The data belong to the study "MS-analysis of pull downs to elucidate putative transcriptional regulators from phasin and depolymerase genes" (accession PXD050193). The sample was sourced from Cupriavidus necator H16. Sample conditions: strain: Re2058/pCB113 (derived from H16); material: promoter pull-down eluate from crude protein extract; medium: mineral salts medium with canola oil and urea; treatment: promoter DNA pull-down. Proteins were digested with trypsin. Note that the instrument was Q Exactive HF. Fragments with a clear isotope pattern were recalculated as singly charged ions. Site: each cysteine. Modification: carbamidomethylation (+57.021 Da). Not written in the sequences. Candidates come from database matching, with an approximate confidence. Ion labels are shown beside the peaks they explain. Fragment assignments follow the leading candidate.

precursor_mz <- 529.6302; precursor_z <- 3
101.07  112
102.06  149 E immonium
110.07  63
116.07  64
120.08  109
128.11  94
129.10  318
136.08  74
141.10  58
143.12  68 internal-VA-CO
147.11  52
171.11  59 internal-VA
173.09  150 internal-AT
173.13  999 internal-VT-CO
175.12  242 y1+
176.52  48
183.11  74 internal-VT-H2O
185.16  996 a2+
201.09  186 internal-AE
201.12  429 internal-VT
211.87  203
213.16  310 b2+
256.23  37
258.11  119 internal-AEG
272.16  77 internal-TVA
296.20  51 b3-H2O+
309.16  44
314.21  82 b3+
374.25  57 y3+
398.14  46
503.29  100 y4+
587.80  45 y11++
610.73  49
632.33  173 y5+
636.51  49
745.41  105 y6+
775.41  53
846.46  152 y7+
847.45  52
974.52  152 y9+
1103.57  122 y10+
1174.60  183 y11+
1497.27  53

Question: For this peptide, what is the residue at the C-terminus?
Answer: R (arginine).

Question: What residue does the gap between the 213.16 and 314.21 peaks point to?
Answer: A residue mass of 101.05, that of threonine (T), matches the observed gap of 101.05.

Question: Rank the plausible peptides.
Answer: {"LVTVAEGATLEEAKR": "near certain"}

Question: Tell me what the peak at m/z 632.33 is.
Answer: At m/z 632.33: y5+, corresponding to the last 5 residues (EEAKR), charge 1+.

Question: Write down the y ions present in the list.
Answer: y1, y3, y4, y5, y6, y7, y9, y10 and y11.